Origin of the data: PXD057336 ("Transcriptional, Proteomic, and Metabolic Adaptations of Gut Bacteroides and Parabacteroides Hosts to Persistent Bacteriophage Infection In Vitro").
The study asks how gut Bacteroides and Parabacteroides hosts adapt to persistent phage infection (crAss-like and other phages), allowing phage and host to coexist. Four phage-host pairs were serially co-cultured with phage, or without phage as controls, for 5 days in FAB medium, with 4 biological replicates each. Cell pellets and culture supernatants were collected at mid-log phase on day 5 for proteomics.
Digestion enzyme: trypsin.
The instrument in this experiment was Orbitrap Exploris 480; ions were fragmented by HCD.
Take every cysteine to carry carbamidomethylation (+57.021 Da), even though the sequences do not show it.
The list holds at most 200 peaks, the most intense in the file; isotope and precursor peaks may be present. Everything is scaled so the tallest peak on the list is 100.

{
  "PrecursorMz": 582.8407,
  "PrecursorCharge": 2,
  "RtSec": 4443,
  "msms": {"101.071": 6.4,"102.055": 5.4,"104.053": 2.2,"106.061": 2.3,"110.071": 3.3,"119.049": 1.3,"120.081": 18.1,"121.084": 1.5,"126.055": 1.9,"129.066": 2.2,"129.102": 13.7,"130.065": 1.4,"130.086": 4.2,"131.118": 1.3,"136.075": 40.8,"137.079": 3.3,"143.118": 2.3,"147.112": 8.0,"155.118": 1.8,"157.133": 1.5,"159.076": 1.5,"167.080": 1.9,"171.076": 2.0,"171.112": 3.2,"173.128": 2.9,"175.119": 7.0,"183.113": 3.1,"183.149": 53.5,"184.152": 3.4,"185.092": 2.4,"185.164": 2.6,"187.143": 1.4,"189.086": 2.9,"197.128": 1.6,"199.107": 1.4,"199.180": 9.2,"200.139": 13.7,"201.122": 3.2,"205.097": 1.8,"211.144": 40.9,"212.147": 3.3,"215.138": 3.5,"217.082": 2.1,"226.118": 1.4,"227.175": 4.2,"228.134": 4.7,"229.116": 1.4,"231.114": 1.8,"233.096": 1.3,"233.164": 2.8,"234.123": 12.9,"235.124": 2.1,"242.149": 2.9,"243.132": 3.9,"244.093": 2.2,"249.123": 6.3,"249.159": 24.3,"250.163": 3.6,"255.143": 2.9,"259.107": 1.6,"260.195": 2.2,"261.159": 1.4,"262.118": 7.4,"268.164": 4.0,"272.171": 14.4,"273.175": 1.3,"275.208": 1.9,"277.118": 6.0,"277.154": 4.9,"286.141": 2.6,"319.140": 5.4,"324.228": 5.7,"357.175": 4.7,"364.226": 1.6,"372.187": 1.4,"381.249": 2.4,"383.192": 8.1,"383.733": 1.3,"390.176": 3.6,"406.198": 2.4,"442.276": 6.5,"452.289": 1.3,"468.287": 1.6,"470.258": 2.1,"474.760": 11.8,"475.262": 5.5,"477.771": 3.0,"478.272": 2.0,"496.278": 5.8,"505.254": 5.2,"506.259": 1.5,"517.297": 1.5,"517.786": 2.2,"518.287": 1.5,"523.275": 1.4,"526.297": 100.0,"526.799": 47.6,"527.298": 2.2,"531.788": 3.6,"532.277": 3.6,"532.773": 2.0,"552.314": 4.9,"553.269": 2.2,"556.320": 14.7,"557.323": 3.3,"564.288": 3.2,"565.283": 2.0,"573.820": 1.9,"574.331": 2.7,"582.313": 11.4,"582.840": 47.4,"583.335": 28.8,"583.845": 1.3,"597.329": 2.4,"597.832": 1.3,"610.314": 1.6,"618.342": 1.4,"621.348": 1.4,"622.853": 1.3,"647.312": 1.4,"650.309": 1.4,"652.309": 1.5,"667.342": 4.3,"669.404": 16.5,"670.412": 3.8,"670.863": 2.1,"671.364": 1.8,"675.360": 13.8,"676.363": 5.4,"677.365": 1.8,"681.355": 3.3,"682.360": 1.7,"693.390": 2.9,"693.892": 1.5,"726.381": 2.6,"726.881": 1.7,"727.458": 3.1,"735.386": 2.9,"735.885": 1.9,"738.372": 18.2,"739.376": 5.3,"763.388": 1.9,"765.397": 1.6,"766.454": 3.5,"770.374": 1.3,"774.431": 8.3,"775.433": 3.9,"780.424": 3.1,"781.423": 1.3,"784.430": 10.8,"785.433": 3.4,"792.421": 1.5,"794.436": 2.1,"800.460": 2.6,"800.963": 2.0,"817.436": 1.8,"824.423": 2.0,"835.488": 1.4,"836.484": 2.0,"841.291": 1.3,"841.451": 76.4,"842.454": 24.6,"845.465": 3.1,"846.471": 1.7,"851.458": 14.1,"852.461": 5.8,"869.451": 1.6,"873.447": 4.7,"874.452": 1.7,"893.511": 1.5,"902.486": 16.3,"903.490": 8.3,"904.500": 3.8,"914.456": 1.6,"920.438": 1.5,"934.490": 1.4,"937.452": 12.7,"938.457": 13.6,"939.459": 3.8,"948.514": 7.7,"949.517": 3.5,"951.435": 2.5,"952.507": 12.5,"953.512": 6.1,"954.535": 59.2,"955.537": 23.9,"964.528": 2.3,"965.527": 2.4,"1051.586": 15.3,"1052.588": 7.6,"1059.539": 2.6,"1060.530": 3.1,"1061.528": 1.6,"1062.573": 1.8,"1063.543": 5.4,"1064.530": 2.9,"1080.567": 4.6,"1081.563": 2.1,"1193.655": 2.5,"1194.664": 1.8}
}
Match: LPLGDINGIPR
Assignment confidence: almost certain
Bonds covered: 10 of 10
Organism: Bacteroides intestinalis
Observed mass: 1163.667 Da
Order taken from the database: none
Peak identities: internal-LG-CO at 143.118, internal-LG at 171.112, y1 at 175.119, a2 at 183.149, a2 isotope at 184.152, internal-IN-CO at 200.139, internal-DI-CO at 201.122, b2 at 211.144, b2 isotope at 212.147, internal-IN at 228.134, internal-DI at 229.116, y2-NH3 at 255.143, internal-PLG at 268.164, y2 at 272.171, y2 isotope at 273.175, internal-LGD at 286.141, b3 at 324.228, b4 at 381.249, internal-PLGD at 383.192, y4 at 442.276, y9(2+) at 477.771, y9(2+) isotope at 478.272, b5 at 496.278, y10-H2O(2+) at 517.297, y10-NH3(2+) at 517.786, y10-NH3(2+) isotope at 518.287, y10(2+) at 526.297, y10(2+) isotope at 526.799, y10(2+) 2nd isotope at 527.298, y5 at 556.320, y5 isotope at 557.323, parent-NH3(2+) at 574.331, parent(2+) at 582.840, y6 at 669.404, y6 isotope at 670.412, b8 at 780.424, b8 isotope at 781.423, y7 at 784.430, y7 isotope at 785.433, y8-NH3 at 824.423, y8 at 841.451, y8 isotope at 842.454, b9 at 893.511, y9 at 954.535, y9 isotope at 955.537, y10 at 1051.586, y10 isotope at 1052.588
Likely interfering peptide: YIEFLQTGLENYKK, charge 3, m/z 582.64; its peaks: y1 at 147.112, y2 at 275.208, b2 at 277.154, b3 at 406.198, y4 at 552.314, y5 at 681.355, y6 at 794.436, y7 at 851.458, y8 at 952.507, y9 at 1080.567, y10 at 1193.655